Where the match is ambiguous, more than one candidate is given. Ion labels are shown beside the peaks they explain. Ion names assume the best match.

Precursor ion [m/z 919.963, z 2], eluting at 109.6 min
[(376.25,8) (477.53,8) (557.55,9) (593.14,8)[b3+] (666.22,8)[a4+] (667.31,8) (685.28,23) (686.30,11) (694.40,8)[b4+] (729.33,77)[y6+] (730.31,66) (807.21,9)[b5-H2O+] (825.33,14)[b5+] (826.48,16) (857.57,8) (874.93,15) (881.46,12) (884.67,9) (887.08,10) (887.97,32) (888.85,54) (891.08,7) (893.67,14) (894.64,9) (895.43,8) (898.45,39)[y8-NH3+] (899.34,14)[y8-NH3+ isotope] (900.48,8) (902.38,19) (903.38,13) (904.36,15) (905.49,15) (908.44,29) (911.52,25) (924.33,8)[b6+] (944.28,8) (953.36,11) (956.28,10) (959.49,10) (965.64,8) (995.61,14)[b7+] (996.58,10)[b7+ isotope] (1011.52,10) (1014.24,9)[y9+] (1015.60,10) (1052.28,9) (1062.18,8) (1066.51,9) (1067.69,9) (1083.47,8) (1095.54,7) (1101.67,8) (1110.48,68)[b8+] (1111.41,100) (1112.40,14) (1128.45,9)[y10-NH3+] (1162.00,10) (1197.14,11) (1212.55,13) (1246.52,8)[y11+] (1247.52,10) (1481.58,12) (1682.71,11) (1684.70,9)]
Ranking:
#1 (+229.16)-Q(+0.98)SFTMVADTPENLR	50%
Precursor neutral mass: 1837.911 Da

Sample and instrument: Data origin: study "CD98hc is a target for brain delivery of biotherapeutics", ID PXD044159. In terms of species, the sample is from Homo sapiens. Enzyme: trypsin. Note that the data were acquired on Orbitrap Fusion with CID fragmentation. MS2 resolution: low (0.5 m/z tolerance).